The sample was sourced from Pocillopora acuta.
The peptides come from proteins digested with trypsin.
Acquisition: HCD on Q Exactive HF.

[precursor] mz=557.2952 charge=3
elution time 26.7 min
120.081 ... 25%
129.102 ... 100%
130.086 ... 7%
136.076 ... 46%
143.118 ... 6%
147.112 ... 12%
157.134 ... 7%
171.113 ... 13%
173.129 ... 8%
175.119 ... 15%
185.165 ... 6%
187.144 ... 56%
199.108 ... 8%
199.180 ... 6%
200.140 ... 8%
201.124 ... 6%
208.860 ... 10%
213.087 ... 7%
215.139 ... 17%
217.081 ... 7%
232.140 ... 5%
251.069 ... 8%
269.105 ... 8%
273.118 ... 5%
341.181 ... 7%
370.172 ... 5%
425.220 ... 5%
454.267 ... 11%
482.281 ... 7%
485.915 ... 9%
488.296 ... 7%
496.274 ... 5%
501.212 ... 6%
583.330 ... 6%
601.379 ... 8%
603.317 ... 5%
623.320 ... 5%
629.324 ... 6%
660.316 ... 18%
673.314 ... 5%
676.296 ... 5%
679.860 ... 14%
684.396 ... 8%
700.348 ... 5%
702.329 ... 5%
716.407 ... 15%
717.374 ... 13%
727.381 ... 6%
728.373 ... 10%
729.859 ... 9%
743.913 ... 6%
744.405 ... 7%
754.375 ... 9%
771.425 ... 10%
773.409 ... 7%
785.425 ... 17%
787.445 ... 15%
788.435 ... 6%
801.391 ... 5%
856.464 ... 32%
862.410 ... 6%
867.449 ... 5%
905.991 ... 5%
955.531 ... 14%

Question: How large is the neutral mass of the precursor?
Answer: From (m/z − 1.00728) × 3 we get 1668.864 Da.

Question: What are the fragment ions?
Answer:
175.119 y1
187.144 a2
215.139 b2
232.140 y2
273.118 TGN internal
370.172 PTGN internal
482.281 y4
485.915 y14+++
501.212 PTGNM internal
583.330 y5
629.324 y12++
728.373 y14++
785.425 y7
856.464 y8
955.531 y9

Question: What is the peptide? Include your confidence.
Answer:
- TIPTGNMVATTTHIGR (secure)
Likely also present: LAKLESELADINRAK, 3+, precursor 557.65. Ions: y1 147.112, y4 488.296, y5 601.379, y6 716.407, b7 771.425, y7 787.445